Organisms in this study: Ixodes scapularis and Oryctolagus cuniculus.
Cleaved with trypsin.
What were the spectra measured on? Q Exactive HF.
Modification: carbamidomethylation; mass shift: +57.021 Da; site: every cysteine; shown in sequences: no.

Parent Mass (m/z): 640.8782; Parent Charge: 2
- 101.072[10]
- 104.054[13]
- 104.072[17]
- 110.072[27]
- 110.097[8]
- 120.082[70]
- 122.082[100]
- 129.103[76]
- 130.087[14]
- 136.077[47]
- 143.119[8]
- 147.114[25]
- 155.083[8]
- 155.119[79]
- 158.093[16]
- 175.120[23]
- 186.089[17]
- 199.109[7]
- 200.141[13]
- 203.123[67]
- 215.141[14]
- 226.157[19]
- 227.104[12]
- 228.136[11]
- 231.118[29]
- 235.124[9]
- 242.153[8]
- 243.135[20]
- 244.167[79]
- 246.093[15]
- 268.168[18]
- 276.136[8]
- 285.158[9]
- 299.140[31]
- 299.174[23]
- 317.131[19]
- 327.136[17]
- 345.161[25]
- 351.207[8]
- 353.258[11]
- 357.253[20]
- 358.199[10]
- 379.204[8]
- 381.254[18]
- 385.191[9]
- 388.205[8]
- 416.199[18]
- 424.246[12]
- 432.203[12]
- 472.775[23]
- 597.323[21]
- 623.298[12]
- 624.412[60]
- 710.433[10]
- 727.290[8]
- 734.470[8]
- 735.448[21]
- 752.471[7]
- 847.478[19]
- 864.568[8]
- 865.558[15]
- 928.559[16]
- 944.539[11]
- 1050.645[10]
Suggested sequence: VMNALQPGIIPK
How sure: confident
Modifications: none
Molecular formula: C58H101N15O15S
Calculated monoisotopic mass: 1279.7322 Da
Explained intensity: 42%
Cleavages seen: 8 of 11
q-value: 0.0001
Residues the ladder does not order: V1-M2, P7-I9
Labelled peaks: y1 at 147.11, y2 at 244.17, y3 at 357.25, y6 at 624.41, y7 at 752.47, y8 at 865.56, y10 at 1050.65, b2 at 231.12, b3 at 345.16, b4 at 416.20, y1-H2O at 129.10, y1-NH3 at 130.09, y2-H2O at 226.16, y7-NH3 at 735.45, a2 at 203.12, a4 at 388.21, int(PGI) at 268.17, int(NAL) at 299.17, int(MNA) at 317.13, int(PGII) at 381.25, imm(Q) at 101.07, imm(M) at 104.05